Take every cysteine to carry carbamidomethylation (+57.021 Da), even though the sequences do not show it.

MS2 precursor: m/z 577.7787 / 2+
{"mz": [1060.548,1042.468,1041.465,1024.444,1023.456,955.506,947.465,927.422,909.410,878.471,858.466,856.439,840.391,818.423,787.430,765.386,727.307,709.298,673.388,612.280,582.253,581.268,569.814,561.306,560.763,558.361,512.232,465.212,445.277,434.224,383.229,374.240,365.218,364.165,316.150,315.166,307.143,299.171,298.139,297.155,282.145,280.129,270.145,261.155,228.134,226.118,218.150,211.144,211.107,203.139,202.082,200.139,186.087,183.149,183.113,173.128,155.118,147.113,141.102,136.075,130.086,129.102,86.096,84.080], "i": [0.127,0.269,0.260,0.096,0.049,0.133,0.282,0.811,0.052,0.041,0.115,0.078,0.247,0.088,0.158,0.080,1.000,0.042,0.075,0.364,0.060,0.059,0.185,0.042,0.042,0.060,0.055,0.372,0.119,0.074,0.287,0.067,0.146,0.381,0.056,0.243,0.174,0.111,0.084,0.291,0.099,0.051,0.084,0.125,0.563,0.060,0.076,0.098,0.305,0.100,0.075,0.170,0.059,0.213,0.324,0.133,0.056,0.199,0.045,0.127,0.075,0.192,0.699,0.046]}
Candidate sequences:
  LNSLDFTGCK, toss-up
  LNSIDFTGCK, toss-up
Measured neutral mass: 1153.543 Da
Marked peaks (best match):
84.080,Imm-K-NH3
86.096,Imm-L/I
129.102,y1-H2O
130.086,y1-NH3
147.113,y1
200.139,a2
202.082,int NS
211.107,b2-NH3
228.134,b2
297.155,b3-H2O
298.139,b3-NH3
307.143,y2
315.166,b3
316.150,int SLD
364.165,y3
465.212,y4
512.232,y9-H2O++
612.280,y5
709.298,y6-H2O
727.307,y6
840.391,y7
909.410,y8-H2O
927.422,y8
1023.456,y9-H2O
1024.444,y9-NH3
1041.465,y9
1042.468,y9 13C

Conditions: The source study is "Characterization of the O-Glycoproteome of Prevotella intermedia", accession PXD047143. The origin of the sample is Prevotella intermedia ATCC 25611 = DSM 20706. Recorded for this sample: strain: ATCC 25611. Proteolysis was carried out with trypsin. Spectra from Orbitrap Fusion Lumos.